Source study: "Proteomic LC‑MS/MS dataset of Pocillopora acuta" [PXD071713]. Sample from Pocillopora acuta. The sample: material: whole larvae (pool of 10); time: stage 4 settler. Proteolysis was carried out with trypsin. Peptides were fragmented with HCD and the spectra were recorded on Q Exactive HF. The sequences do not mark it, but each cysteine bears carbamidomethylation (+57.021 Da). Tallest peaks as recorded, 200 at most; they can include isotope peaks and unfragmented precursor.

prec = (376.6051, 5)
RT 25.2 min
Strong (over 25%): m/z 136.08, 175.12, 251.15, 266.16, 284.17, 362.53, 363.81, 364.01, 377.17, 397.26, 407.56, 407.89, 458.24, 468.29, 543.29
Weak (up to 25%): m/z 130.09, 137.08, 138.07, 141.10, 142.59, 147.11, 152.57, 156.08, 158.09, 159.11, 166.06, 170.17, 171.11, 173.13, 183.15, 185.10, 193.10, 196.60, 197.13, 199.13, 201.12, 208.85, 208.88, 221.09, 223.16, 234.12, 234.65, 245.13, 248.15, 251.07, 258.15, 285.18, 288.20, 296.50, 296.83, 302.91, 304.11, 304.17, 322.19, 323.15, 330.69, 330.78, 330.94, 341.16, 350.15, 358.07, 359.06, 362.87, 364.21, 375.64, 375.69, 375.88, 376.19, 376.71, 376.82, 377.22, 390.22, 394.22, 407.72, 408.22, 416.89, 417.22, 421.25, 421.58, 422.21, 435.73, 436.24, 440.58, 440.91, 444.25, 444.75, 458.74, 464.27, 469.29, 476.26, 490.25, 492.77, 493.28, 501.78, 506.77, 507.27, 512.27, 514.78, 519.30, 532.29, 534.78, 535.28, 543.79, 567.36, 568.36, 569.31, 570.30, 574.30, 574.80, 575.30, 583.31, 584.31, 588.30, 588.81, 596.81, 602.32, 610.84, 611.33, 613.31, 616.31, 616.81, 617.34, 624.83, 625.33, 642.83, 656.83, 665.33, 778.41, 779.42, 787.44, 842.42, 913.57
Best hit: M[Oxidation]ERPAQLHLGYVALHK
Confidence in the match: confident, 99%
Monoisotopic mass: 1877.9934 Da; Precursor error: -2.3 ppm; Share of listed intensity explained: 33%; Backbone bonds with an ion: 9 of 15; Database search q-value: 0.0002; Source protein: E1 ubiquitin-activating enzyme (PMEA_00002253, A0AAU9Y332); Residues: 328-343; Order taken from the database: M1-L7
Explained peaks:
  136.08 imm. Y
  468.29 y4
  284.17 y2
  397.26 y3
  364.01 parent-CH4SO 5+ isotope
  363.81 parent-CH4SO 5+
  266.16 y2-H2O
  147.11 y1
  322.19 int ALH
  575.30 b10 2+
  567.36 y5
  234.65 y4 2+
  364.21 parent-CH4SO 5+ 2nd isotope
  394.22 y7 2+
  469.29 y4 isotope
  130.09 y1-NH3
  787.44 y7
  490.25 b8 2+
  656.83 b11 2+
  519.30 y9 2+
  285.18 y2 isotope
  842.42 b7
  568.36 y5 isotope
  137.08 imm. Y isotope
  142.59 y2 2+
  199.13 y3 2+